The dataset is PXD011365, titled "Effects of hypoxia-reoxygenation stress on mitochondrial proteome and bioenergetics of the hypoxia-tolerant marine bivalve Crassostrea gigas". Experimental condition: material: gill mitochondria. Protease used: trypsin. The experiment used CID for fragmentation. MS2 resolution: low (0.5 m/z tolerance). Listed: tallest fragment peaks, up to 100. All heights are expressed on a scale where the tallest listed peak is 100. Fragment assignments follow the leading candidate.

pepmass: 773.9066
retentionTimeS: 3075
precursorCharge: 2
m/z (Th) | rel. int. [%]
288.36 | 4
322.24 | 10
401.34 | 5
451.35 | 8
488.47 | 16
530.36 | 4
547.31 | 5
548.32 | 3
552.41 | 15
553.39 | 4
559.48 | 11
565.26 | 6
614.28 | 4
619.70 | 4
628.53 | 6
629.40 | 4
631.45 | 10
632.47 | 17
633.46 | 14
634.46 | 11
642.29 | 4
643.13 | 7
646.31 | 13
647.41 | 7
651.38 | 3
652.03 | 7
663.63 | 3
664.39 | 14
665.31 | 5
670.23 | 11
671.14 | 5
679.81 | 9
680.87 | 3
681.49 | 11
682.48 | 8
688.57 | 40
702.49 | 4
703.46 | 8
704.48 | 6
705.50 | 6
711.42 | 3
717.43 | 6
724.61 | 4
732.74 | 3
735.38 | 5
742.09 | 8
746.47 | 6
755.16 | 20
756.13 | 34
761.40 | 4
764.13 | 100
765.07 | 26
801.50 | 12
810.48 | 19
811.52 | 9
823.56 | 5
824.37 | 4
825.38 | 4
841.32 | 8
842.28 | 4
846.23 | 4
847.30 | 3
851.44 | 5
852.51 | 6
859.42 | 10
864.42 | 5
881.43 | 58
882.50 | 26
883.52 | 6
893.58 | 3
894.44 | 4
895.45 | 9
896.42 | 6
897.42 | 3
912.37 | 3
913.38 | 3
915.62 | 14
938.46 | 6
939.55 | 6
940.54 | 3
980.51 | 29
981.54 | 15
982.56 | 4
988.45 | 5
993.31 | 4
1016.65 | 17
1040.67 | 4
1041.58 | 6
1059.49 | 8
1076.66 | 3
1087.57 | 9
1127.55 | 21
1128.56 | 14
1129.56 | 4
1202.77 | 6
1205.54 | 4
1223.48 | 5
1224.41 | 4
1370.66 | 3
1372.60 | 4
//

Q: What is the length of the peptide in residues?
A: 15 residues.

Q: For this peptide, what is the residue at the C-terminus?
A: It is arginine (R).

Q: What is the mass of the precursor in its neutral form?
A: Subtract 1.00728 from the m/z and multiply the result by 2: 1545.799 Da.

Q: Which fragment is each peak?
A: 288.36 is y2, 488.47 is y4, 559.48 is y5, 688.57 is y6, 801.50 is y7, 915.62 is y8, 1016.65 is y9, 1087.57 is y10, 1202.77 is y11, 632.47 is b7, 746.47 is b8, 859.42 is b9, 1041.58 is b11-18

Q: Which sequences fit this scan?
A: VASSDATNIEASIIR, very strong

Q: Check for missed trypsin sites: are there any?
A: None.